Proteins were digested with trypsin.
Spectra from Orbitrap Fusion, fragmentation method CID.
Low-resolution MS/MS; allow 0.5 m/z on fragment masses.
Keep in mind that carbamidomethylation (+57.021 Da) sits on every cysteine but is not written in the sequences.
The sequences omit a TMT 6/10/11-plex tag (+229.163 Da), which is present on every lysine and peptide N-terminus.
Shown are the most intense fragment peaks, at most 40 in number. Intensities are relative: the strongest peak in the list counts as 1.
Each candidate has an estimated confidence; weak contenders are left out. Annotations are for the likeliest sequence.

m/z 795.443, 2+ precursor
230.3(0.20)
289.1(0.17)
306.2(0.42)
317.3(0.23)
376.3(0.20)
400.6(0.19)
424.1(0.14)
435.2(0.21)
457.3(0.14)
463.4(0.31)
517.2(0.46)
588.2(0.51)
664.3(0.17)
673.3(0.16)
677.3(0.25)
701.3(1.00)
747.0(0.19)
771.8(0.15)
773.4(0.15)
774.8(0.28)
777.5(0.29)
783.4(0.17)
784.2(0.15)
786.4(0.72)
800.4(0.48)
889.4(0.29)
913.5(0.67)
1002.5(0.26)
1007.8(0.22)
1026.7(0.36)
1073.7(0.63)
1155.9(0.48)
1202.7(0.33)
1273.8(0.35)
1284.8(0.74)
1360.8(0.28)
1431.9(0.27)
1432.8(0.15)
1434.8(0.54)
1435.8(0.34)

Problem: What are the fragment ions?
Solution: 306.2 = y2; 435.2 = y3; 677.3 = y5; 889.4 = y7; 1002.5 = y8; 1073.7 = y9; 1202.7 = y10; 1273.8 = y11; 317.3 = b1; 517.2 = b3; 588.2 = b4; 701.3 = b5; 800.4 = b6; 913.5 = b7; 1026.7 = b8; 1155.9 = b9; 1284.8 = b10; 773.4 = y6-NH3; 673.3 = a5; 289.1 = a1 or y2-NH3; 786.4 = precursor-H2O++

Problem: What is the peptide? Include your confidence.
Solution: SAEALVLLEEMR (secure, 99%)

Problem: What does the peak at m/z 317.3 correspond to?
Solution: The annotation at m/z 317.3 is b1, which stands for the first residue (S), charge 1+.